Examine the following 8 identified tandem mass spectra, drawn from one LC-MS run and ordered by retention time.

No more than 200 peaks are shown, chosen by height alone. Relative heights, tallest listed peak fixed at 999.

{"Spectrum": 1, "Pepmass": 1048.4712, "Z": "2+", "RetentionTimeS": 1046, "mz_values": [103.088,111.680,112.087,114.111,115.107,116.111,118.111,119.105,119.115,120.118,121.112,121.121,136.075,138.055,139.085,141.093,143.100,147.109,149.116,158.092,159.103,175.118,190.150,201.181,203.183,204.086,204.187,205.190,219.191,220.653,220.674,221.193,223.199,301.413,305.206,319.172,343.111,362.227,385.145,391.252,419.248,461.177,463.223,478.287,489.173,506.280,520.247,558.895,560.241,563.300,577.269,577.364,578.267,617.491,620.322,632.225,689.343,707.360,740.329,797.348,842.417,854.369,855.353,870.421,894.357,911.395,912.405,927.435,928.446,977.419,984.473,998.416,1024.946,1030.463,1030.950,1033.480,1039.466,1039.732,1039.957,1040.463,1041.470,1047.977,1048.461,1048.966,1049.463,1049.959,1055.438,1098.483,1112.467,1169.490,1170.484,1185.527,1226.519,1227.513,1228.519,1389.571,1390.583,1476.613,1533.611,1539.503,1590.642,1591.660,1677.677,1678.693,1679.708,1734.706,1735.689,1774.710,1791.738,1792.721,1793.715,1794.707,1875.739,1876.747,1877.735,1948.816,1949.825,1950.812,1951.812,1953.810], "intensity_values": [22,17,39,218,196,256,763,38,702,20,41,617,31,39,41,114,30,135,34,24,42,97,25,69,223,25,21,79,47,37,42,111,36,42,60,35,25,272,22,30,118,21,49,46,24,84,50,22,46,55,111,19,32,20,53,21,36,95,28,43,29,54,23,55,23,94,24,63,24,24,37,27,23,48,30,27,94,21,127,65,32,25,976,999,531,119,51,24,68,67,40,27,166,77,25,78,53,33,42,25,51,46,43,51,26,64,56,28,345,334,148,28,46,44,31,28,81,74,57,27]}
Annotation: y1 (175.118); y3 (319.172); y5 (463.223); y6 (520.247); y7 (577.269); y8 (740.329); y9 (797.348); y10 (854.369); y11 (911.395); y12 (998.416); y13 (1055.438); y14 (1112.467); y15 (1169.490); y16 (1226.519); y17 (1389.571); y18 (1476.613); y19 (1533.611); y20 (1590.642); y21 (1677.677); y22 (1734.706); b1 (362.227); b2 (419.248); b3 (506.280); b4 (563.300); b5 (620.322); b6 (707.360); b7 (870.421); b8 (927.435); b9 (984.473); b12 (1185.527); y1-17 (158.092); y7-17 (560.241); y11-17 (894.357); b6-18 (689.343); a2 (391.252); a3 (478.287); p-18^2 (1039.466); p^2 (1048.461); Imm-R-17 (112.087); Imm-Y (136.075); reporter (114.111); reporter (115.107); reporter (116.111); reporter (118.111); reporter (119.105); reporter (119.115); reporter (120.118); reporter (121.112); reporter (121.121); y7 M+1 (578.267); y11 M+1 (912.405); b8 M+1 (928.446); p^2 M+1 (1048.966); p^2 M+2 (1049.463); p^2 M+3 (1049.959); y15 M+1 (1170.484); y16 M+1 (1227.513); y16 M+2 (1228.519); y17 M+1 (1390.583); y21 M+1 (1678.693); y21 M+2 (1679.708)
Best match: (+304.21)-GGSGGSYGGGGSGGGYGGGSGSR [99%]
Mods: an iTRAQ 8-plex tag on the N-terminus
Stretches of unproven order: G19-S20, G21-S22

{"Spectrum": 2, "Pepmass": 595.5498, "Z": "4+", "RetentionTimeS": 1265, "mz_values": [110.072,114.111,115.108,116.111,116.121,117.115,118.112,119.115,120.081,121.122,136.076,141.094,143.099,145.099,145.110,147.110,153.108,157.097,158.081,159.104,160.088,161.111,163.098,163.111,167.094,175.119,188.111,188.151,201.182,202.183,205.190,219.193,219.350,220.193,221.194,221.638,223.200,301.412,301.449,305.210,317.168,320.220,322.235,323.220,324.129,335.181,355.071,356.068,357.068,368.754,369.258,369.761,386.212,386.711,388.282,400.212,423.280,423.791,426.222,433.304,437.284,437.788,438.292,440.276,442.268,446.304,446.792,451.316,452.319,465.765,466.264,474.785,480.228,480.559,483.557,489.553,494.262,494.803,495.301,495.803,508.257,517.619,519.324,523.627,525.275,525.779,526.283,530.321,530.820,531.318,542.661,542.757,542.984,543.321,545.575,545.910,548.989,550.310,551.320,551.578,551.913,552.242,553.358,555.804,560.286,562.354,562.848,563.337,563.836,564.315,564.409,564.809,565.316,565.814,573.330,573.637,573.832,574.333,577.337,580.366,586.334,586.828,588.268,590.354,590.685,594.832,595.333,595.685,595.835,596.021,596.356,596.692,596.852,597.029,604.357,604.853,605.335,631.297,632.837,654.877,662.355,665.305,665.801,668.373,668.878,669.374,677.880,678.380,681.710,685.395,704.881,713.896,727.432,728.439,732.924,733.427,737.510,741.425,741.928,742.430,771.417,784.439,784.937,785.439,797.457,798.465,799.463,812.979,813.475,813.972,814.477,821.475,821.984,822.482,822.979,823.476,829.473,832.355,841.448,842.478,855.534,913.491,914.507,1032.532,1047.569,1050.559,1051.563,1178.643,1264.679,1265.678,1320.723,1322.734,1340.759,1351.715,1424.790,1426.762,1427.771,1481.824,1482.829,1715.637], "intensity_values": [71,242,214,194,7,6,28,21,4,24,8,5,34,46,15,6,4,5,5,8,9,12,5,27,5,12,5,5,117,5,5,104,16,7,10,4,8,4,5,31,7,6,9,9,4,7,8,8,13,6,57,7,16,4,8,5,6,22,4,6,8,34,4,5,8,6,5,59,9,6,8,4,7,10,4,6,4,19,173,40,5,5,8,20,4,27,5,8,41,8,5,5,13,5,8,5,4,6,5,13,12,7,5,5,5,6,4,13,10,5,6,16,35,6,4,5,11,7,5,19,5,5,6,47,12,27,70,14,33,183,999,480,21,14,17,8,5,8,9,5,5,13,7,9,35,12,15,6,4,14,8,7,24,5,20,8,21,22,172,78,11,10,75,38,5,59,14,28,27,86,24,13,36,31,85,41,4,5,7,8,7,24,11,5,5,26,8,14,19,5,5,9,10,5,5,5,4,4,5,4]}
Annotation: y1 (451.316); y2 (564.409); y4 (842.478); b1 (442.268); b1^2 (221.638); b2 (605.335); b3 (662.355); b4^2 (400.212); b6^2 (508.257); b7^2 (588.268); b9^2 (665.305); b10^3 (489.553); b12^3 (551.578); y1-18 (433.304); a2 (577.337); Imm-H (110.072); Imm-Y (136.076); intact tag (305.210); reporter (114.111); reporter (115.108); reporter (116.111); reporter (116.121); reporter (117.115); reporter (118.112); reporter (119.115); reporter (121.122); y1 M+1 (452.319); b12^3 M+1 (551.913); b9^2 M+1 (665.801)
Best match: (+304.21)-HYGHTDC(+57.02)PGHADYIK(+304.21) [90%]
Mods: an iTRAQ 8-plex tag on the N-terminus, carbamidomethylation on C7 and an iTRAQ 8-plex tag on K15
Stretches of unproven order: T5-D6, P8-G9

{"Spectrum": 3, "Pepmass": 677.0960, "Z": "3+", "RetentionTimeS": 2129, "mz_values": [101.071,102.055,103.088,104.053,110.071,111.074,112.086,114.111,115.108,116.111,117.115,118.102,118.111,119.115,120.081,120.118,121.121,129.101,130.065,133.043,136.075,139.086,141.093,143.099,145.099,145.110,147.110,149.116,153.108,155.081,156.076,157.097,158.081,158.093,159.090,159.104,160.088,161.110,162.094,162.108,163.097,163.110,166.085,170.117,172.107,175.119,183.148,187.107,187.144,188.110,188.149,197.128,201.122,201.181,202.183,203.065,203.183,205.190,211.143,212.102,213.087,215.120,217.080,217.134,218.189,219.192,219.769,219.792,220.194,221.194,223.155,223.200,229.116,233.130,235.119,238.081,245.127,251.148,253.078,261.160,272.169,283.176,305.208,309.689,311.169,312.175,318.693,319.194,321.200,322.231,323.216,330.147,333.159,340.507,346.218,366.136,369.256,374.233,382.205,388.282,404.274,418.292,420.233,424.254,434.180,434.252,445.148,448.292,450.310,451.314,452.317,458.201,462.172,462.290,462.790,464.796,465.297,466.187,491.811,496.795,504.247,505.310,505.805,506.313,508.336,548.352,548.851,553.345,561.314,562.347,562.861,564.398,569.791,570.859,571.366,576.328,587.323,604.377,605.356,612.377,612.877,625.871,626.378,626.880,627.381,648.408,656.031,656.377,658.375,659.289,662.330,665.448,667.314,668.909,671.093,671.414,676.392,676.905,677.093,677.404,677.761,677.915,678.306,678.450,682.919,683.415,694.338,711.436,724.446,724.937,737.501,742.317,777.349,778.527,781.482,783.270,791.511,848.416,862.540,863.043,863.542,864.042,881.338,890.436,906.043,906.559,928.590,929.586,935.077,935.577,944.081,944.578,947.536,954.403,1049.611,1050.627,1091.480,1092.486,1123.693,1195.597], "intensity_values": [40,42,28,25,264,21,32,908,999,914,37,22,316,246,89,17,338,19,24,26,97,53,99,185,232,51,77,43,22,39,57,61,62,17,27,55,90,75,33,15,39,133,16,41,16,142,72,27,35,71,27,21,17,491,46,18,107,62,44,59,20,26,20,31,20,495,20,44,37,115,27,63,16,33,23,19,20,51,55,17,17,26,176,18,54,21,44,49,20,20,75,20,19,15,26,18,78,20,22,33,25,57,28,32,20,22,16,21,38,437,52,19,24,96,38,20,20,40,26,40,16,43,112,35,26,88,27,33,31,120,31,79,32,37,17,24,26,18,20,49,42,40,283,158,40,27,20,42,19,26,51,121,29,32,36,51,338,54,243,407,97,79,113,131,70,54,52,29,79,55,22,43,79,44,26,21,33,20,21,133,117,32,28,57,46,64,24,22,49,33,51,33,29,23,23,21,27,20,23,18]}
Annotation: y1 (451.314); y2 (564.398); y3 (665.448); y4 (778.527); b1 (737.501); b1^2 (369.256); b3^2 (462.290); b4^2 (505.805); b5 (1123.693); b5^2 (562.347); b6^2 (626.378); b7^2 (682.919); y3-17 (648.408); b3-17 (906.559); b4-18^2 (496.795); b5-18^2 (553.345); b8-18^2 (724.446); b8-17^2 (724.937); b9-17^2 (781.482); p-18^3 (671.093); p-17^3 (671.414); p^3 (677.093); Imm-Q (101.071); Imm-E (102.055); intact tag (305.208); reporter (114.111); reporter (115.108); reporter (116.111); reporter (117.115); reporter (118.102); reporter (118.111); reporter (119.115); reporter (120.118); reporter (121.121); y1 M+1 (452.317); b3^2 M+1 (462.790); b6^2 M+1 (626.880); b6^2 M+2 (627.381); b7^2 M+1 (683.415)
Best match: (+304.21)-K(+304.21)GESLQLTLK(+304.21) [99%]
Mods: an iTRAQ 8-plex tag on the N-terminus, an iTRAQ 8-plex tag on K1 and an iTRAQ 8-plex tag on K10
Stretches of unproven order: G2-E3

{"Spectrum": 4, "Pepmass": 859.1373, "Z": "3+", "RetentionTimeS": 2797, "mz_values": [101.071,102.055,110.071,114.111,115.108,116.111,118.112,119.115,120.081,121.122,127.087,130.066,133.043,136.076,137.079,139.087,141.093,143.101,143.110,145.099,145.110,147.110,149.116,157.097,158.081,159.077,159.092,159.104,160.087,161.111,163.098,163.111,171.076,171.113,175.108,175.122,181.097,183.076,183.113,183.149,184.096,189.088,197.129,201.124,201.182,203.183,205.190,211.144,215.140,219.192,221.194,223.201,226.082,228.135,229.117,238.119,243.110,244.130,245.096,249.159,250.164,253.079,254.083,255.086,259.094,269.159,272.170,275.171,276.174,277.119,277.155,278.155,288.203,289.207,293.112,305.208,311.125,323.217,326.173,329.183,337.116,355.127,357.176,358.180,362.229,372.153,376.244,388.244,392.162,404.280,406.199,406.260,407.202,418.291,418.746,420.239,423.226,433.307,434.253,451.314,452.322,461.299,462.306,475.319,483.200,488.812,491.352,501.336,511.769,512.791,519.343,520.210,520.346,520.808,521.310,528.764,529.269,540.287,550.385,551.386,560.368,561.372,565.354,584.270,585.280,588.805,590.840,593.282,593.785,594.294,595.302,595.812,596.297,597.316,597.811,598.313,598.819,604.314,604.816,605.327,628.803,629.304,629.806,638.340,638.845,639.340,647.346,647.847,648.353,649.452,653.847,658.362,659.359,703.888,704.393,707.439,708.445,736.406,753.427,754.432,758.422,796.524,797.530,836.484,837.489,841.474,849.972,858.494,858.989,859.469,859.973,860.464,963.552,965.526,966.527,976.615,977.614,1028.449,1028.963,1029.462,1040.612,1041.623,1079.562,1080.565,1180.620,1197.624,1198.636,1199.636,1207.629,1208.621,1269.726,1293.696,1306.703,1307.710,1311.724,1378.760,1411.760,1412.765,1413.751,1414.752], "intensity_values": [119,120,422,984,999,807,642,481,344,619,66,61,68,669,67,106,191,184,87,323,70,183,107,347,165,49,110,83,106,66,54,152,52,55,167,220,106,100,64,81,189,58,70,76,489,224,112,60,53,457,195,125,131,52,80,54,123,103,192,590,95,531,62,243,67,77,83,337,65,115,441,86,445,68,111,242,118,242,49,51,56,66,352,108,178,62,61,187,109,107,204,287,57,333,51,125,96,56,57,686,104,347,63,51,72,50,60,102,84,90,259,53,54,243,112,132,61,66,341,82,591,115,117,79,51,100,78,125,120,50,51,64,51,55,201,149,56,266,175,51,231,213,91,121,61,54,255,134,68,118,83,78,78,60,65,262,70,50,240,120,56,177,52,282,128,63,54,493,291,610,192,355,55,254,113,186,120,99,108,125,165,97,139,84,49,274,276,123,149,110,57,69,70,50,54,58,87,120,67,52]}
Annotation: y1 (451.314); y2 (550.385); y3 (649.452); y4 (796.524); y6 (1040.612); y6^2 (520.808); y9 (1269.726); b1 (362.229); b2 (461.299); b3 (560.368); b4 (707.439); b5 (836.484); b6 (965.526); b7 (1079.562); b8 (1207.629); b9 (1306.703); y6-64 (976.615); y6-64^2 (488.812); y8-18^2 (590.840); a2 (433.307); internal-VAG (228.135); internal-VAGT (329.183); internal-ENQ (372.153); internal-PM(+15.99)F (392.162); Imm-Q (101.071); Imm-E (102.055); reporter (114.111); reporter (115.108); reporter (116.111); reporter (118.112); reporter (119.115); reporter (121.122); y1 M+1 (452.322); b2 M+1 (462.306); y6^2 M+1 (521.310); y2 M+1 (551.386); b3 M+1 (561.372); b4 M+1 (708.445); y4 M+1 (797.530); b5 M+1 (837.489); b6 M+1 (966.527); y6-64 M+1 (977.614); y6 M+1 (1041.623); b7 M+1 (1080.565); b9 M+1 (1307.710)
Best match: (+304.21)-GVVFEENQVAGTPM(+15.99)FVVK(+304.21) [99%]
Mods: an iTRAQ 8-plex tag on the N-terminus, oxidation on M14 and an iTRAQ 8-plex tag on K18
Stretches of unproven order: A10-T12, P13-M14

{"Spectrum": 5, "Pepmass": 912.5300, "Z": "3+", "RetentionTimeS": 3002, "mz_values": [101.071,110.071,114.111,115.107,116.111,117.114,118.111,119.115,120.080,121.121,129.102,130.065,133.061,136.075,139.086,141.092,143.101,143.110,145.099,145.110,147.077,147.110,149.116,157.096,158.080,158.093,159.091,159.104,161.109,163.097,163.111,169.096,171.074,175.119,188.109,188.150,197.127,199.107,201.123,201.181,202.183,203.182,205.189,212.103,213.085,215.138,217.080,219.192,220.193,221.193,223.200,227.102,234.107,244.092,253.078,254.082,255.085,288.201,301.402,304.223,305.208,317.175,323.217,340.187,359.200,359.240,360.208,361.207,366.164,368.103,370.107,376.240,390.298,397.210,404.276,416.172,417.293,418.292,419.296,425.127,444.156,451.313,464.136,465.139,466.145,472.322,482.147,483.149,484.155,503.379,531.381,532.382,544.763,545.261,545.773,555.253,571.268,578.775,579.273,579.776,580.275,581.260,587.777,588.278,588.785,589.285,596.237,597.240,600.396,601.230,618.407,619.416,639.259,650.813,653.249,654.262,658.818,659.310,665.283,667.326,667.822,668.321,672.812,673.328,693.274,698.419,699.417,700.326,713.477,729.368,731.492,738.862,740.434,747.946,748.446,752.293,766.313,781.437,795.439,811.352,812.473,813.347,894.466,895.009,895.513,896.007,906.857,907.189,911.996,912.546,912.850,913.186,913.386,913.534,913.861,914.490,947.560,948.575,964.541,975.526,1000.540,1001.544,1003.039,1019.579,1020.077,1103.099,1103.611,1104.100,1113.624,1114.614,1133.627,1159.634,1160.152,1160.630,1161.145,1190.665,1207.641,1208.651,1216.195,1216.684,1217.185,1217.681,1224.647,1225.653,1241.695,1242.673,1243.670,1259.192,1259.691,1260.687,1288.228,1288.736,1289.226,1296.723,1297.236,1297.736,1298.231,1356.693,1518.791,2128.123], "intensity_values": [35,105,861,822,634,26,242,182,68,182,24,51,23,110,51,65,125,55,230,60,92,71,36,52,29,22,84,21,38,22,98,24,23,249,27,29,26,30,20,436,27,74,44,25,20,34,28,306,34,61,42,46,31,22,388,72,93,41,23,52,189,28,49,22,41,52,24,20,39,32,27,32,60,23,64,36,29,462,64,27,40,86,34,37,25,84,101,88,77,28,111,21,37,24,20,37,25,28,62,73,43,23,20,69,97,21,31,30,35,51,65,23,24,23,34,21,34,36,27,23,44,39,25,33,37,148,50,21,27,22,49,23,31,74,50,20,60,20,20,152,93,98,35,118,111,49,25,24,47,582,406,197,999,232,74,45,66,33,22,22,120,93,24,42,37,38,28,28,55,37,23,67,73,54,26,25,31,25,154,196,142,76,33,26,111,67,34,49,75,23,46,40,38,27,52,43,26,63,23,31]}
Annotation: y1 (175.119); y2 (288.201); y3 (359.240); y4 (472.322); y6 (698.419); y7 (812.473); y9 (1000.540); y10 (1113.624); y11 (1241.695); y12 (1356.693); y13^2 (895.009); y15^2 (1003.039); y17^2 (1103.099); y18^2 (1159.634); b1 (418.292); b2 (531.381); b3 (618.407); b4 (731.492); b6 (947.560); b8^2 (747.946); b13^2 (1019.579); y1-17 (158.093); y7-17 (795.439); y11-17 (1224.647); b3-18 (600.396); b4-18 (713.477); b17-17^2 (1216.195); a1 (390.298); a2 (503.379); p-17^3 (906.857); internal-PEL (340.187); Imm-Q (101.071); reporter (114.111); reporter (115.107); reporter (116.111); reporter (117.114); reporter (118.111); reporter (119.115); reporter (121.121); b1 M+1 (419.296); b2 M+1 (532.382); y6 M+1 (699.417); b8^2 M+1 (748.446); y13^2 M+1 (895.513); y13^2 M+2 (896.007); p-17^3 M+1 (907.189); y9 M+1 (1001.544); b13^2 M+1 (1020.077); y11-17 M+1 (1225.653)
Best match: (+304.21)-LLSLTDK(+304.21)DQLSTNPELAIR [99%]
Mods: an iTRAQ 8-plex tag on the N-terminus and an iTRAQ 8-plex tag on K7
Stretches of unproven order: T5-D6, S11-T12, P14-E15

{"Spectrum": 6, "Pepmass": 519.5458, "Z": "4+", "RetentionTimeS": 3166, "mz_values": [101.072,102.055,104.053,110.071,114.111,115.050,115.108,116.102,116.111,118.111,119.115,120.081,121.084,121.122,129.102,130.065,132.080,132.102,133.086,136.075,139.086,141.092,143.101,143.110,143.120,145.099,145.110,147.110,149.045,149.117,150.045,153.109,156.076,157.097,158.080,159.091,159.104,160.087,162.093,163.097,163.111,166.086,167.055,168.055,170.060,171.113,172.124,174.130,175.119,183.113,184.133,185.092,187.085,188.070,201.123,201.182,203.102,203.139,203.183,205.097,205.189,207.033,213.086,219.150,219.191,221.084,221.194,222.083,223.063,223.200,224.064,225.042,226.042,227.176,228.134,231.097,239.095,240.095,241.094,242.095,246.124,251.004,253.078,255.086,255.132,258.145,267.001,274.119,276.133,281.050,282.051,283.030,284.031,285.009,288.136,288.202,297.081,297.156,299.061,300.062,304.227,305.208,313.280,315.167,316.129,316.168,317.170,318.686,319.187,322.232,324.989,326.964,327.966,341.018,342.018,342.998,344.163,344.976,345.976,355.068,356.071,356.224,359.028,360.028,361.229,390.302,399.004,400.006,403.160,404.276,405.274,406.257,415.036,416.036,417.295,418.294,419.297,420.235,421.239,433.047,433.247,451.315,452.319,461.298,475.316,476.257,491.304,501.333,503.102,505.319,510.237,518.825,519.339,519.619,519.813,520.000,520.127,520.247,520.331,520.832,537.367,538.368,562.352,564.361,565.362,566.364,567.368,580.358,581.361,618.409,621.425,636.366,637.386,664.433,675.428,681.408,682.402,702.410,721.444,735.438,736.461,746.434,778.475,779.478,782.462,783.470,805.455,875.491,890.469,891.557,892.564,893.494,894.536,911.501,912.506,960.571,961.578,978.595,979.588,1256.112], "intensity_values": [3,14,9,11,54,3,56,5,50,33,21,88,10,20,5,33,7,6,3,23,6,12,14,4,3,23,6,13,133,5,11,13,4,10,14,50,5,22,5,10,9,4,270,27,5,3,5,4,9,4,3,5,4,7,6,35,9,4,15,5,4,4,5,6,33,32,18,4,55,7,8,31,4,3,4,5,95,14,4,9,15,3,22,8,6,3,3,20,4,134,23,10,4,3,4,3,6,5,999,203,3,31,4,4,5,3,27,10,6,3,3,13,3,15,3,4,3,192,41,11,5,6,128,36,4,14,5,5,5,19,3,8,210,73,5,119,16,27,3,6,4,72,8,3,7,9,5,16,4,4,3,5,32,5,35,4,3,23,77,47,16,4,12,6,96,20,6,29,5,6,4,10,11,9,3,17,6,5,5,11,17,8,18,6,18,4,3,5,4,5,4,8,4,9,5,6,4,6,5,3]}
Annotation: y1 (451.315); y2 (580.358); y3 (681.408); y4 (782.462); y5 (911.501); b1 (418.294); b2 (565.362); b3 (664.433); b4 (721.444); b5 (778.475); b6 (891.557); b7 (978.595); y2-18 (562.352); y5-18 (893.494); b7-18 (960.571); a1 (390.302); a2 (537.367); Imm-E (102.055); Imm-W (159.091); reporter (114.111); reporter (115.108); reporter (116.102); reporter (116.111); reporter (118.111); reporter (119.115); reporter (121.122); b1 M+1 (419.297); y1 M+1 (452.319); a2 M+1 (538.368); b2 M+1 (566.364); b2 M+2 (567.368); y2 M+1 (581.361); b5 M+1 (779.478); y4 M+1 (783.470); b6 M+1 (892.564); y5 M+1 (912.506); b7-18 M+1 (961.578)
Best match: (+304.21)-LFVGGLSWETTEK(+304.21) [90%]
Mods: an iTRAQ 8-plex tag on the N-terminus and an iTRAQ 8-plex tag on K13
Stretches of unproven order: none

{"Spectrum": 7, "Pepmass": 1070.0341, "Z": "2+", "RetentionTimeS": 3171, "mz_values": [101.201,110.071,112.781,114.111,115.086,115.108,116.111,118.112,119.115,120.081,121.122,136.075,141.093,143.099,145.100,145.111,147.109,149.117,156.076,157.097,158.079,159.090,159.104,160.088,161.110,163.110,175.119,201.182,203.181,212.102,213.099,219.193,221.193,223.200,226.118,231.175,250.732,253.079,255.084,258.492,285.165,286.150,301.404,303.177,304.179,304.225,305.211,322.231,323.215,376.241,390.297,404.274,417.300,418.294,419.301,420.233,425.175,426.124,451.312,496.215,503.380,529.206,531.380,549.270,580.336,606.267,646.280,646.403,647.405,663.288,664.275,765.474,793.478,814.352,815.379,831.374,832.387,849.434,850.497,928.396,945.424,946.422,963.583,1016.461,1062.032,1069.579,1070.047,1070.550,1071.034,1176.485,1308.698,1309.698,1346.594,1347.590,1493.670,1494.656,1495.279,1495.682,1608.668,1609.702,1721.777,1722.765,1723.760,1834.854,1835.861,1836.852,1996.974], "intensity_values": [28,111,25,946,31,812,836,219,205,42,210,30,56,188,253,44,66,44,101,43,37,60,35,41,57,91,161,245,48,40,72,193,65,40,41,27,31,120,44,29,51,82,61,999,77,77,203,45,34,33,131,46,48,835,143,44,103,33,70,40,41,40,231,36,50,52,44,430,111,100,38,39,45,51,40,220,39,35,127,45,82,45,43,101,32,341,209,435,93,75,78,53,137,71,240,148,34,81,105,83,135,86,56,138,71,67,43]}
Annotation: y1 (175.119); y2 (303.177); y5 (606.267); y6 (663.288); y8 (831.374); y9 (945.424); y10 (1016.461); y11 (1176.485); y13 (1346.594); y14 (1493.670); y15 (1608.668); y16 (1721.777); b1 (418.294); b2 (531.380); b3 (646.403); b4 (793.478); b5 (850.497); b6 (963.583); b9 (1308.698); y2-18 (285.165); y2-17 (286.150); y8-17 (814.352); y9-17 (928.396); a1 (390.297); a2 (503.380); internal-NP (212.102); internal-PAG (226.118); internal-PAGGMD (529.206); intact tag (305.211); reporter (114.111); reporter (115.108); reporter (116.111); reporter (118.112); reporter (119.115); reporter (121.122); y2 M+1 (304.179); b1 M+1 (419.301); b3 M+1 (647.405); y9 M+1 (946.422); b9 M+1 (1309.698); y13 M+1 (1347.590)
Best match: (+304.21)-LIDFGLC(+57.02)ANPAGGMDQR [99%]
Mods: an iTRAQ 8-plex tag on the N-terminus and carbamidomethylation on C7
Stretches of unproven order: P10-A11, G13-D15

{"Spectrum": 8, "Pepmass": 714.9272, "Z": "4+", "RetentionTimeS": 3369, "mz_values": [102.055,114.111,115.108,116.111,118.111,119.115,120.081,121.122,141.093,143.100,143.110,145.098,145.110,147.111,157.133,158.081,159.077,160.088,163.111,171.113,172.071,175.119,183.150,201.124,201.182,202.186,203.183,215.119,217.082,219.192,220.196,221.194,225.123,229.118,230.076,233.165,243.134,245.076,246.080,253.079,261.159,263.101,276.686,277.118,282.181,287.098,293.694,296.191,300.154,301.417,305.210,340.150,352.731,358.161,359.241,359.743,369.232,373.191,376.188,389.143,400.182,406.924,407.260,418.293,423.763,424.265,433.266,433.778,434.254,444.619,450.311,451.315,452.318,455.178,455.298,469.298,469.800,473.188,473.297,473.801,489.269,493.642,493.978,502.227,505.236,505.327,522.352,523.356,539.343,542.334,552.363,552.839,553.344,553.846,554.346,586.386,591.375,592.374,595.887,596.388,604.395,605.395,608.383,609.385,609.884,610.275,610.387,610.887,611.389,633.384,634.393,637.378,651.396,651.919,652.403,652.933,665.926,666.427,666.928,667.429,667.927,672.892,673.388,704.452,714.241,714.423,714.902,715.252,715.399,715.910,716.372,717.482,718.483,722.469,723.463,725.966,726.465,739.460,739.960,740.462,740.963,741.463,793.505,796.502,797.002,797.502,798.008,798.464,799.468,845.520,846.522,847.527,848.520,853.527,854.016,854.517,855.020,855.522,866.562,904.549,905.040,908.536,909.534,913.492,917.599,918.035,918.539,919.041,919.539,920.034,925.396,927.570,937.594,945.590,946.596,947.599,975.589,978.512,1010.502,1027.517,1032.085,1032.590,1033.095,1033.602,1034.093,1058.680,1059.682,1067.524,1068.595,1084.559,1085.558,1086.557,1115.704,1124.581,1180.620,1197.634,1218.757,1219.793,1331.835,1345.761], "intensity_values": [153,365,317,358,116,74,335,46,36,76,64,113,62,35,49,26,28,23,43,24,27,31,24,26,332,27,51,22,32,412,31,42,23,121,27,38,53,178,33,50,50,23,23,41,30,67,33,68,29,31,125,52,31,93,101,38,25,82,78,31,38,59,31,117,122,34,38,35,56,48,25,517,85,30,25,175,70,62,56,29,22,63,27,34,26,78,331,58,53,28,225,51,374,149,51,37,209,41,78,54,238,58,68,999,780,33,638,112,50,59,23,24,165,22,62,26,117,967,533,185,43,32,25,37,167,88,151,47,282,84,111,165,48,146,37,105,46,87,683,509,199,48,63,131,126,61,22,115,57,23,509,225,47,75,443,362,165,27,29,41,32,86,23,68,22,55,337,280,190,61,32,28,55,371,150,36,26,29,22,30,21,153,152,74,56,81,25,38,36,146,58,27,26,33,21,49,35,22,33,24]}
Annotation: y1 (451.315); y2 (552.363); y2^2 (276.686); y3 (609.385); y4 (722.469); y5 (793.505); y6 (908.536); b1 (434.254); b2^2 (433.778); b3 (937.594); b3^2 (469.298); b5^2 (553.344); b6 (1218.757); b7 (1331.835); b7^2 (666.427); b8^2 (739.960); b9^2 (796.502); b10^2 (854.016); b11^2 (918.539); b13^2 (1032.590); y3-18 (591.375); y3-18^2 (296.191); y4-18 (704.452); y4-18^2 (352.731); internal-GT (159.077); internal-IG (171.113); internal-ID-28 (201.124); internal-DE-28 (217.082); internal-EL-18 (225.123); internal-ID (229.118); internal-IF-28 (233.165); internal-EL (243.134); internal-DE (245.076); internal-IF (261.159); internal-PAI (282.181); internal-LDA (300.154); internal-IDE-18 (340.150); internal-IDE (358.161); internal-FID (376.188); internal-DELD (473.188); internal-IFID (489.269); internal-PAIIF (542.334); Imm-E (102.055); intact tag (305.210); reporter (114.111); reporter (115.108); reporter (116.111); reporter (118.111); reporter (119.115); reporter (121.122); internal-DE M+1 (246.080); y1 M+1 (452.318); b3^2 M+1 (469.800); b5^2 M+1 (553.846); b5^2 M+2 (554.346); y3-18 M+1 (592.374); y3 M+1 (610.387); y3 M+2 (611.389); b7^2 M+1 (666.928); b7^2 M+2 (667.429); b7^2 M+3 (667.927); b8^2 M+1 (740.462); b8^2 M+2 (740.963); b8^2 M+3 (741.463); b9^2 M+1 (797.002); b9^2 M+2 (797.502); b9^2 M+3 (798.008); b10^2 M+1 (854.517); b10^2 M+2 (855.020); b10^2 M+3 (855.522); y6 M+1 (909.534); b11^2 M+1 (919.041); b11^2 M+2 (919.539); b11^2 M+3 (920.034); b13^2 M+1 (1033.095); b13^2 M+2 (1033.602)
Best match: (+304.21)-EK(+304.21)APAIIFIDELDAIGTK(+304.21) [99%]
Mods: an iTRAQ 8-plex tag on the N-terminus, an iTRAQ 8-plex tag on K2 and an iTRAQ 8-plex tag on K18
Stretches of unproven order: P4-A5

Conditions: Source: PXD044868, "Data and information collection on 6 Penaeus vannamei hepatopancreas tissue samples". Source organism: Penaeus vannamei. Proteins were cut into peptides with trypsin. The instrument in this experiment was Q Exactive HF.